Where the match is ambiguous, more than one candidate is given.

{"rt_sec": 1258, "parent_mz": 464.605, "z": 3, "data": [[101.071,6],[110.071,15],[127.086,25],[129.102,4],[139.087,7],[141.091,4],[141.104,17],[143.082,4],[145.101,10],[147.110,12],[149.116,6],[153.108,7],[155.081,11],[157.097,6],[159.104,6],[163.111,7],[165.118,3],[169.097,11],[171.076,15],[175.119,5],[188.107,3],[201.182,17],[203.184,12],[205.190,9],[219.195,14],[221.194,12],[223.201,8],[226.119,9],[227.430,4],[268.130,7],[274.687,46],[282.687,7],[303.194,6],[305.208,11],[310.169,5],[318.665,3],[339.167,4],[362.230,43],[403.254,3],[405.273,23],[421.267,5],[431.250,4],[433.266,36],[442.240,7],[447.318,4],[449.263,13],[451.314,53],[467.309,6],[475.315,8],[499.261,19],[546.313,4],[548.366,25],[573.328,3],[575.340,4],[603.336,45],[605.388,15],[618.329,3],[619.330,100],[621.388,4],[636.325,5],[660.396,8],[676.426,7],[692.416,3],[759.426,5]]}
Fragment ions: 451.314 = y1, 548.366 = y2, 274.687 = y2++, 605.388 = y3, 303.194 = y3++, 676.426 = y4, 362.230 = b1, 619.330 = b4, 226.119 = internal-PAG, 305.208 = tag ion
Ranked matches:
1. [+304.2054]-GGEAPAGPK[+304.2054] [very strong, 98%]
Modifications: an iTRAQ 8-plex tag on the N-terminus and an iTRAQ 8-plex tag on K9; Monoisotopic mass: 1390.8030 Da; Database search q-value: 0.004; Protein: G protein-coupled receptor 68 (GPR68, A0A452E1K6); Position in protein: 2-10; Organism: Capra hircus; Measured neutral mass: 1390.793 Da; Residues whose order the peaks leave open: G2-A4

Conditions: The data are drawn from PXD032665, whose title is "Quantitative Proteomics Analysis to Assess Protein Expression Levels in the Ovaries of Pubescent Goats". The analysed material came from Capra hircus. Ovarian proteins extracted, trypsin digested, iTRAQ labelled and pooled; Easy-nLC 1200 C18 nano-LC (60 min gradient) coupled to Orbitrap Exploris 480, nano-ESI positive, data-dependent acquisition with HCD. Conditions of this sample: strain: Anhui white goat; material: ovary; itraq mix: prepubertal and pubertal ovaries. Protein digestion was performed with trypsin.